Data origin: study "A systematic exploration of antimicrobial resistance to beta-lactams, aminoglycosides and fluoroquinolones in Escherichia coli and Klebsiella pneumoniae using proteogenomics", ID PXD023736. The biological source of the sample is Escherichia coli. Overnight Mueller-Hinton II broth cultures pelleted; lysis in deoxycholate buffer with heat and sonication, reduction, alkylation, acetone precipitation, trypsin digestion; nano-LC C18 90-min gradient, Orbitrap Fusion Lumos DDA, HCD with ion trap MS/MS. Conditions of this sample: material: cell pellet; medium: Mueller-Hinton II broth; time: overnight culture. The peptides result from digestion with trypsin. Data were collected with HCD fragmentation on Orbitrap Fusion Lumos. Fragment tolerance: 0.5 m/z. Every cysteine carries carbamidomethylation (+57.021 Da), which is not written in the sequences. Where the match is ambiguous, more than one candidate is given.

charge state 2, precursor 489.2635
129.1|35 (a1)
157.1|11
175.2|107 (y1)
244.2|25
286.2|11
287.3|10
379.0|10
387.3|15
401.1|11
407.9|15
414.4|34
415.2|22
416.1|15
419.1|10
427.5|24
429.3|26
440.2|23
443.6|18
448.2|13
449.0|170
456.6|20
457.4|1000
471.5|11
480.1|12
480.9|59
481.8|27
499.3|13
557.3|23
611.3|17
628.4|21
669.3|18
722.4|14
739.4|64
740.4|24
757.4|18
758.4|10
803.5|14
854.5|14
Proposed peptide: REEM(ox)IKR (0.90)
Molecular formula: C39H72N14O13S
Theoretical neutral mass: 976.5124 Da
Intensity explained: 7%
Backbone bonds with an ion: 1 of 6
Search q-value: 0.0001
Protein match: Glutaredoxin 3 (grxC, P0AC64)
Residues: 41-47
Residues the ladder does not order: R1-K6